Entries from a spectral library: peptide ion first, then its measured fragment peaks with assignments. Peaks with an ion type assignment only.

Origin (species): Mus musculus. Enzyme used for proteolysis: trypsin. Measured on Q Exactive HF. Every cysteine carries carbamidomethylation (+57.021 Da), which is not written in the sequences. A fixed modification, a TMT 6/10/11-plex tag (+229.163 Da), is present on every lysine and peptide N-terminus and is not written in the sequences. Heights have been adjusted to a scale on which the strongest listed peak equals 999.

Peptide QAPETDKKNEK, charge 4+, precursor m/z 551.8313
230.17 999 cleaved tag
330.23 150 a1
358.23 409 b1
376.28 321 y1
401.27 80 a2
429.27 273 b2
445.30 126 y5+++
488.81 62 y4++
505.32 29 y2
592.69 60 y9+++
616.36 64 y10+++
619.36 70 y3
871.43 88 b6
Confidence in the match: 99%